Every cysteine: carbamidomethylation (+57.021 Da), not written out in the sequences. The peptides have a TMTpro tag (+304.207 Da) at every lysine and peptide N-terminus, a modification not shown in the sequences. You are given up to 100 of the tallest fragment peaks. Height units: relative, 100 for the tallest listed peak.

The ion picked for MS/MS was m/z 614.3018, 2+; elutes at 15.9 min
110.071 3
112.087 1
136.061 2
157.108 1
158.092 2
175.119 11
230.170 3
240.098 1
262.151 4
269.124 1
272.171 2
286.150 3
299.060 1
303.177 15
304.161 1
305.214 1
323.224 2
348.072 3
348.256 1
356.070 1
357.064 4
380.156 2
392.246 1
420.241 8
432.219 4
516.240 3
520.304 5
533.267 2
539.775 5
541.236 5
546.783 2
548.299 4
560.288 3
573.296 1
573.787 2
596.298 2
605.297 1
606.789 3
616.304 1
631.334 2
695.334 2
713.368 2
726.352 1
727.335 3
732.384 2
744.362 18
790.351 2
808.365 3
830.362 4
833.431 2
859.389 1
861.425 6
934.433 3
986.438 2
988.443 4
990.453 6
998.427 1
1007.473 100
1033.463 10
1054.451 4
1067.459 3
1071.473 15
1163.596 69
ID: DQM(+15.99)TEQR
ID confidence: 0.99
Modifications: oxidation on M3 | Theoretical neutral mass: 1226.5886 Da | Precursor mass error: +0.4 ppm | Matched intensity: 26% | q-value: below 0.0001 | Protein: Inositol 1,4,5-trisphosphate-gated calcium channel ITPR1 (Itpr1, P11881) | Observed mass: 1226.589 Da | Order not shown by the fragments: none
Peak identities:
| m/z | ion |
|---|---|
| 112.09 | R-17 immonium |
| 157.11 | y1-18 |
| 158.09 | y1-17 |
| 175.12 | y1 |
| 286.15 | y2-17 |
| 303.18 | y2 |
| 305.21 | intact tag |
| 392.25 | a1 |
| 420.24 | b1 |
| 432.22 | y3 |
| 516.24 | y4-17 |
| 520.30 | a2 |
| 533.27 | y4 |
| 548.30 | b2 |
| 605.30 | parent-18(2+) |
| 616.30 | y5-64 |
| 631.33 | b3-64 |
| 695.33 | b3 |
| 732.38 | b4-64 |
| 744.36 | y6-64 |
| 790.35 | y6-18 |
| 808.37 | y6 |
| 861.43 | b5-64 |

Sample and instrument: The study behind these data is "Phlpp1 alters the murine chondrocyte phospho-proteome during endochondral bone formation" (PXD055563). Derived from Mus musculus. The sample: material: chondrocytes; extract: total protein (unenriched); fraction: 06. Digestion was done with trypsin. Instrument for these spectra: Orbitrap Fusion Lumos.